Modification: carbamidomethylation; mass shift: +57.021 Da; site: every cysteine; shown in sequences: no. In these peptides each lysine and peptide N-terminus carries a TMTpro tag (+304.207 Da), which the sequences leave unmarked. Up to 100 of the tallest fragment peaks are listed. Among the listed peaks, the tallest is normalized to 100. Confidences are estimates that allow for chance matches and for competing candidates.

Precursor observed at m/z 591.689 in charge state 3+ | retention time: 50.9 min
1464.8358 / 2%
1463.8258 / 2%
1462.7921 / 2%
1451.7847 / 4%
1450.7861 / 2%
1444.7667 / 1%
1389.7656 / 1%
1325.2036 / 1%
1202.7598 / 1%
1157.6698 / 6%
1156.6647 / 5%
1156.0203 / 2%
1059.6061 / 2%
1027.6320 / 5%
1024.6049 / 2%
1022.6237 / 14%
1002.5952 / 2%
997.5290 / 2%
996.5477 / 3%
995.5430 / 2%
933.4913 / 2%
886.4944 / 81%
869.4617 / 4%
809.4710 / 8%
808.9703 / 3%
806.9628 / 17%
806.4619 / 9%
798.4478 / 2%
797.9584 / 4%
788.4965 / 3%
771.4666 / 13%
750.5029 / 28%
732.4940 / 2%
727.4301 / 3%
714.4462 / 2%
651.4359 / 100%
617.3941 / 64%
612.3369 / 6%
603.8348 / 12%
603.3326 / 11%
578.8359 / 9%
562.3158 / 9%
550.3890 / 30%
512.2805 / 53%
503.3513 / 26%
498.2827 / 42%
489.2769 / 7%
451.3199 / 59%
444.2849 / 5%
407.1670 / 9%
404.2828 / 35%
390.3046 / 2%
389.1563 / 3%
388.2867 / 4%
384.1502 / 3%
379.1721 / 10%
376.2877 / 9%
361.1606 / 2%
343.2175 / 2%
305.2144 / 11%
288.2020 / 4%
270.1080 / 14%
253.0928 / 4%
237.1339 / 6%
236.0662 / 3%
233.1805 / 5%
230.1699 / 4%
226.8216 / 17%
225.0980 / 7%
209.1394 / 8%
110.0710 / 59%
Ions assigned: 110.0710 = imm. H, 209.1394 = internal-HV-CO, 225.0980 = internal-DH-CO, 237.1339 = internal-HV, 253.0928 = internal-DH, 270.1080 = internal-PGD, 305.2144 = whole tag, 376.2877 = a1, 384.1502 = internal-NPGD, 404.2828 = b1, 407.1670 = internal-PGDH, 444.2849 = y5++, 451.3199 = y1, 503.3513 = b2, 512.2805 = b7++, 550.3890 = y2, 578.8359 = y8++, 603.3326 = b9-H2O++, 603.8348 = b9-H2O++ isotope, 612.3369 = b9++, 617.3941 = b3, 651.4359 = y3, 714.4462 = b4, 732.4940 = y4-H2O, 750.5029 = y4, 771.4666 = b5, 869.4617 = b6-NH3, 886.4944 = b6, 1002.5952 = y6, 1059.6061 = y7, 1156.6647 = y8, 1157.6698 = y8 isotope
Top candidate: VVNPGDHVTVK (prob. 0.99)
PTMs: only the fixed ones
Formula: C67[13C]14H135N17[15N]4O22
Calculated mass: 1772.0442 Da
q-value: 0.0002
From protein: S1 motif domain-containing protein (Bd0954, Q6MPA5)
Taxon: Bdellovibrio bacteriovorus
Order not shown by the fragments: none

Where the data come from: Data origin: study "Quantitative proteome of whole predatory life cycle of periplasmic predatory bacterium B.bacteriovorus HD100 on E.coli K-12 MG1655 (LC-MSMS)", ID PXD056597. Derived from Bdellovibrio bacteriovorus HD100. Sample details: strain: HD100 and K-12 MG1655; material: cell pellet; genotype: wild type; medium: Ca/HEPES buffer. Digestion: trypsin. Tandem mass spectra were obtained on Orbitrap Fusion Lumos.